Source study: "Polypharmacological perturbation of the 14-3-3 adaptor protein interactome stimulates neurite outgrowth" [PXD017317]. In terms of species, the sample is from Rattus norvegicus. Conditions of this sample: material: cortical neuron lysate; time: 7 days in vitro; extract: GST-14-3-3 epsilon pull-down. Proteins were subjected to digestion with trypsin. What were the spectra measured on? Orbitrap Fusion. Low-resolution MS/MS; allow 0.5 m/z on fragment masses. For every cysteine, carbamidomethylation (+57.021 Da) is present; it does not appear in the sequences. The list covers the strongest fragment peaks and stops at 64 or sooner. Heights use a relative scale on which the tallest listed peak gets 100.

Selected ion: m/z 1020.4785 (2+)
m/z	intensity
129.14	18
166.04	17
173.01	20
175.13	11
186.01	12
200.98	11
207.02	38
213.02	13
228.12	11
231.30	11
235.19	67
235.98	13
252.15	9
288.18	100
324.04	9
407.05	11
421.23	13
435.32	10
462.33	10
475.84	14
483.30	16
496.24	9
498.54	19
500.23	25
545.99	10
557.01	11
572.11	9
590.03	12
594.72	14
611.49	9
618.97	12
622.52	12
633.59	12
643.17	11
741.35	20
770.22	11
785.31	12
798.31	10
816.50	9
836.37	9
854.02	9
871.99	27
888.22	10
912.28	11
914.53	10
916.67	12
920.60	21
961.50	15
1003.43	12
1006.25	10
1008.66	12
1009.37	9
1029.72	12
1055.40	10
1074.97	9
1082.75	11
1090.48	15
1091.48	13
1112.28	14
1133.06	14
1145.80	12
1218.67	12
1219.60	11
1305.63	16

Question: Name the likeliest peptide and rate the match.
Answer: SLPHWNSQSSMPSTPDLR, 0.99

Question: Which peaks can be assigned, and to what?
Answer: [(175.13, "y1"), (288.18, "y2"), (500.23, "y4"), (785.31, "y7"), (1003.43, "y9"), (1090.48, "y10"), (545.99, "y10++"), (1218.67, "y11"), (1305.63, "y12"), (871.99, "y15++"), (920.60, "y16++"), (200.98, "b2"), (435.32, "b4"), (173.01, "a2"), (1091.48, "y10 isotope"), (1219.60, "y11 isotope")]